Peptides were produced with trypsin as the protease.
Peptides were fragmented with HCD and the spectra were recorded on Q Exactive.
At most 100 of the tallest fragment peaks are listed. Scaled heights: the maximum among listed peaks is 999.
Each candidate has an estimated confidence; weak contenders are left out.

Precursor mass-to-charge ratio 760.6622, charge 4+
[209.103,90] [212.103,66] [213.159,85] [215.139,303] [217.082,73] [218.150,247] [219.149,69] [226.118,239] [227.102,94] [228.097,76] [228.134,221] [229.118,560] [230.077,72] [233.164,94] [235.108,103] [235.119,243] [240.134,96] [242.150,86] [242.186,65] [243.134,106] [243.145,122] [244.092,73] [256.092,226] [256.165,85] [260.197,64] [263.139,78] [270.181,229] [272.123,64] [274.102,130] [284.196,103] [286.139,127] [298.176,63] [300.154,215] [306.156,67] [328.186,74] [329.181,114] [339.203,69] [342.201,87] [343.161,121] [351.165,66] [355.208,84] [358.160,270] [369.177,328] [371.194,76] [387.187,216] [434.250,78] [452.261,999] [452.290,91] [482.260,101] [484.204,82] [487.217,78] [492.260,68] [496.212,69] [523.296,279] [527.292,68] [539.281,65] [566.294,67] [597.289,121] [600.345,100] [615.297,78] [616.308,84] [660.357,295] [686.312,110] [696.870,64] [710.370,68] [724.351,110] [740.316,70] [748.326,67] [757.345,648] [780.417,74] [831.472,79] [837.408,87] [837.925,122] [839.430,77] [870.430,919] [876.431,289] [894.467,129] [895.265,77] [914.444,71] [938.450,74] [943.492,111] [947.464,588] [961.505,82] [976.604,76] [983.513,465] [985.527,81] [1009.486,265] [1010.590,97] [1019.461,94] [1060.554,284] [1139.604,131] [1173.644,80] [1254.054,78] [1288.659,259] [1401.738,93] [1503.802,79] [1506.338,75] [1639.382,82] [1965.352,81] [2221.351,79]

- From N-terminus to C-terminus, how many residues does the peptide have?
  The peptide is 29 residues long.

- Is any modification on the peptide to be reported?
  No, there is none to report.

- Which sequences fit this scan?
  NKEDQAALLVGLLDGTIDLIATDHAPHAK 99%

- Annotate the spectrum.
  218.150 y2, 355.208 y3, 452.261 y4, 523.296 y5, 660.357 y6, 876.431 y8, 947.464 y9, 1060.554 y10, 1173.644 y11, 1288.659 y12, 1401.738 y13, 780.417 y15^2, 837.925 y16^2, 894.467 y17^2, 243.145 b2, 487.217 b4, 686.312 b6, 757.345 b7, 870.430 b8, 983.513 b9, 492.260 b9^2, 1139.604 b11, 434.250 y4-H2O, 226.118 b2-NH3, 235.108 b4-H2O^2, 740.316 b7-NH3, 209.103 internal HA, 213.159 internal LV, 215.139 internal TI, 217.082 internal TD, 229.118 internal LD, 235.119 internal PH, 244.092 internal DQ, 256.092 internal DGT-H2O, 256.165 internal AAL, 270.181 internal LVG, 274.102 internal DGT, 284.196 internal GLL, 286.139 internal LDG, 306.156 internal HAP, 342.201 internal LLD, 387.187 internal LDGT

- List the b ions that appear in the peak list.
  b2, b4, b6, b7, b8, b9 and b11.

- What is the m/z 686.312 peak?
  Assignment for m/z 686.312: b6, i.e. the first 6 residues (NKEDQA), charge 1+.

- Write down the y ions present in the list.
  y2, y3, y4, y5, y6, y8, y9, y10, y11, y12, y13, y15, y16 and y17.

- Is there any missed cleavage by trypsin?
  Uncut after K2; total 1.